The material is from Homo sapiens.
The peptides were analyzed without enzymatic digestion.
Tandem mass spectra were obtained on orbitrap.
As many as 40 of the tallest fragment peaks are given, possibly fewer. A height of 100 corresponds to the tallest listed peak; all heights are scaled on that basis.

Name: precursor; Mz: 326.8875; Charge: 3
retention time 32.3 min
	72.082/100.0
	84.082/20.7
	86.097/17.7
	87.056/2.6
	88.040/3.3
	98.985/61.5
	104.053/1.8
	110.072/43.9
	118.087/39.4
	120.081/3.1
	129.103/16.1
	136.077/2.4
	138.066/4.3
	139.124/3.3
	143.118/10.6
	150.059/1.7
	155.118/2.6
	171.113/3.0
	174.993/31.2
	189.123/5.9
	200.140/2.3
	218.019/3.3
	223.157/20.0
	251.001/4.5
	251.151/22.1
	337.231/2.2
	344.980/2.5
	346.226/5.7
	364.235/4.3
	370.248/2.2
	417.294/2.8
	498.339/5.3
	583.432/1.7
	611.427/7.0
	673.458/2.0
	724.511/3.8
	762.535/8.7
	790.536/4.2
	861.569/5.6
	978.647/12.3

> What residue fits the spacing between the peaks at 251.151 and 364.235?
Measured gap 113.084 versus residue mass 113.084: a match to leucine or isoleucine (L/I).

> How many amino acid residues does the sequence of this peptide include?
Residue count: 9.

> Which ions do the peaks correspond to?
118.087 -> y1 +V, 189.123 -> y2 +A, 251.151 -> b2 +HL, 364.235 -> b3 +I, 790.536 -> b7, 861.569 -> b8 +A, 171.113 -> y2-H2O, 346.226 -> b3-H2O, 673.458 -> b6-H2O, 337.231 -> b6-H2O²⁺, 223.157 -> a2, 762.535 -> a7, 978.647 -> p, 200.140 -> internal KA, 370.248 -> internal KAVA, 72.082 -> Imm-V, 84.082 -> Imm-K-NH3, 86.097 -> Imm-L/I, 110.072 -> Imm-H

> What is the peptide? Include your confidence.
HLIKKAVAV
Probability correct: 98%

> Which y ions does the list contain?
y1 and y2.

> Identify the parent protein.
Small ribosomal subunit protein uS15 (RPS13, P62277), residues 90 to 98.

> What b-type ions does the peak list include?
b2, b3, b7 and b8.

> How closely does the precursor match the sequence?
Computed m/z 326.8868, giving +2.1 ppm error.